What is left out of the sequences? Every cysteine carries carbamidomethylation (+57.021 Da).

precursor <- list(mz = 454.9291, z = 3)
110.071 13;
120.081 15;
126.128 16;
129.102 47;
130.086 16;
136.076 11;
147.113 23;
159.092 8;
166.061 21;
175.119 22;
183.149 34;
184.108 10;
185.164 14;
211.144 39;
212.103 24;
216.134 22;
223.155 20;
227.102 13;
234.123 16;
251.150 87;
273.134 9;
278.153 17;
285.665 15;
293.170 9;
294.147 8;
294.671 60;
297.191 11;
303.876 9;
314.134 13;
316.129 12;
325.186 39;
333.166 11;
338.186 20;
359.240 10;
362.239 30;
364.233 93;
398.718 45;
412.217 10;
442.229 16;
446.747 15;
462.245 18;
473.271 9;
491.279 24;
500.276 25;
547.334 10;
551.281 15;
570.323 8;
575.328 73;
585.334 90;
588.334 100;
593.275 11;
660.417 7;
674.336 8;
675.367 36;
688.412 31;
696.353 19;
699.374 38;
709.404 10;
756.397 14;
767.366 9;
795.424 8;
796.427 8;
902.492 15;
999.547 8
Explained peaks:
mz,ion
147.113,y1 +K
362.239,y3 +SK
491.279,y4 +E
588.334,y5 +P
294.671,y5++
675.367,y6 +S
338.186,y6++
902.492,y9 +GGL
999.547,y10 +P
500.276,y10++
251.150,b2 +IH
364.233,b3 +I
575.328,b6 +PGG
688.412,b7 +L
129.102,y1-H2O
130.086,y1-NH3
473.271,y4-H2O
570.323,y5-H2O
285.665,y5-H2O++
223.155,a2
547.334,a6
660.417,a7
183.149,internal-IP-CO
211.144,internal-IP
212.103,internal-PGG
216.134,internal-SK
227.102,internal-PE
314.134,internal-SPE
325.186,internal-IPGG
412.217,internal-PGGLS
442.229,internal-PESK
110.071,immonium H
Proposed peptide: IHIPGGLSPESKK
How sure: very high, 99%
Not ruled out: n/a
Molecular formula: C61H103N17O18 | Monoisotopic mass: 1361.7667 Da | Mass error: -0.9 ppm | Explained intensity: 64% | Bond coverage: 9 of 12 | Source protein: Selenocysteine-specific elongation factor (EEFSEC, P57772) | Organism: Homo sapiens | Observed mass: 1361.765 Da | Residues whose order the peaks leave open: I1-H2, S11-K12

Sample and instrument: The biological material was derived from Homo sapiens. Experimental condition: material: right atrium biopsy; clinical group: mitral valve regurgitation; fraction: 11. For digestion, trypsin was used. Note that the data were acquired on Q Exactive with HCD fragmentation.